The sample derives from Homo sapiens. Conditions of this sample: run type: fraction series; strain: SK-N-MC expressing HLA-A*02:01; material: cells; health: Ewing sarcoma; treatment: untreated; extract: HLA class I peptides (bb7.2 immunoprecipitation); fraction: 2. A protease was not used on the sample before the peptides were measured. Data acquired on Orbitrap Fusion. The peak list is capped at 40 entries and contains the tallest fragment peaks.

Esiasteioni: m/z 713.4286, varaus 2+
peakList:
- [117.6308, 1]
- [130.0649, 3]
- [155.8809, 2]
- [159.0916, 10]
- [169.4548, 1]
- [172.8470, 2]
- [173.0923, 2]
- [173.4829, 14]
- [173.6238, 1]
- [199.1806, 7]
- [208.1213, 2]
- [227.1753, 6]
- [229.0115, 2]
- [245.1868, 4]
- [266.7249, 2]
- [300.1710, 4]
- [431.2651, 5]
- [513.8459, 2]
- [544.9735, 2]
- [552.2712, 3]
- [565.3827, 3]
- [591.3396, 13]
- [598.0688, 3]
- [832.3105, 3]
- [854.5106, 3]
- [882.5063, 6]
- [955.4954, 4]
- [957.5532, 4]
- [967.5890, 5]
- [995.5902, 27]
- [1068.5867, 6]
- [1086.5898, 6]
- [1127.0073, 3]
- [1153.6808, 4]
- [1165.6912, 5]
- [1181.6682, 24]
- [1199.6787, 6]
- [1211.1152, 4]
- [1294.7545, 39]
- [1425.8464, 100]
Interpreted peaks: 245.1868 (y2 +LL), 431.2651 (y3 +W), 957.5532 (y7), 1086.5898 (y8 +E), 1199.6787 (y9 +L), 227.1753 (b2 +LL), 882.5063 (b7), 995.5902 (b8 +I), 1181.6682 (b9 +W), 591.3396 (b9^2), 1294.7545 (b10 +L), 1068.5867 (y8-H2O), 199.1806 (a2), 854.5106 (a7), 967.5890 (a8), 1153.6808 (a9), 1425.8464 (parent), 300.1710 (int(IW)), 159.0916 (immonium W)
Likeliest peptide: LLLEQREIWLL (99%)
Matched intensity: 81%
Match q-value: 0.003
From protein: DNA repair-scaffolding protein (SPIDR, Q14159)
Species: Homo sapiens
Order not shown by the fragments: Q5-E7